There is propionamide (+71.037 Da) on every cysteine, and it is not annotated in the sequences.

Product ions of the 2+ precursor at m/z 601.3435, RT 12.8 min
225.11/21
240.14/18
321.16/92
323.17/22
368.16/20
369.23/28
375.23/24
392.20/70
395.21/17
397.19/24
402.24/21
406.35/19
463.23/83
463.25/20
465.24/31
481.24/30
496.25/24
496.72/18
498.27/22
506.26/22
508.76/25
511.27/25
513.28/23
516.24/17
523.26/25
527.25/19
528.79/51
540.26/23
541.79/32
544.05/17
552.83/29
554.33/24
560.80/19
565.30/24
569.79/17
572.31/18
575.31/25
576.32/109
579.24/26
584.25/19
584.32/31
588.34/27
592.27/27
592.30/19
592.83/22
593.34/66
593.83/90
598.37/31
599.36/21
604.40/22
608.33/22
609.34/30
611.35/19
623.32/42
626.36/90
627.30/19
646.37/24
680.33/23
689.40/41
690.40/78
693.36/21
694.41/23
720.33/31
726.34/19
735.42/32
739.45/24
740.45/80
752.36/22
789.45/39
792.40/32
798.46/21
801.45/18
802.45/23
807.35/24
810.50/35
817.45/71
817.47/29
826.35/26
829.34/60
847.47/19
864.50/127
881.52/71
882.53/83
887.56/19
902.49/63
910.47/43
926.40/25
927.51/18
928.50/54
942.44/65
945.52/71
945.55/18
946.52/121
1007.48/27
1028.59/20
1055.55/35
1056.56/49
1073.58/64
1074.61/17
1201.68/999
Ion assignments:
1201.68  p+
864.50  b8-NH3+
576.32  y5+
321.16  y2+
626.36  b5+
463.23  y4+
881.52  b8+
945.52  y8+
817.45  y7+
392.20  y3+
1073.58  y9+
928.50  y8-NH3+
528.79  y9-NH3++
1056.56  y9-NH3+
689.40  y6+
810.50  b7+
1055.55  b9+
598.37  a5+
609.34  b5-NH3+
496.25  b4-NH3+
739.45  b6+
513.28  b4+
592.83  p-NH3++
240.14  b2-NH3+
Best hit: KQQQLLAACK (prob. 99%)
Chemical formula: C51H92N16O15S | Explained intensity: 50% | Backbone bonds with an ion: 9 of 9 | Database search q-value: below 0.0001 | Protein's organism: Homo sapiens | Order not fixed by the main ion series: none

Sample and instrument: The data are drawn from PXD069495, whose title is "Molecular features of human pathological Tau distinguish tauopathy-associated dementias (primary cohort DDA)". The sample was sourced from Homo sapiens. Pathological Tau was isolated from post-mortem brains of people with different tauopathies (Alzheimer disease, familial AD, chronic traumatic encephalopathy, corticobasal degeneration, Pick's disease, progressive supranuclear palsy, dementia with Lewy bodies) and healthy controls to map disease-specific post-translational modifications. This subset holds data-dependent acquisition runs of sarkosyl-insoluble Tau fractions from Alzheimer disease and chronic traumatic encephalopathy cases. Digestion enzyme: trypsin. Acquired on timsTOF Pro.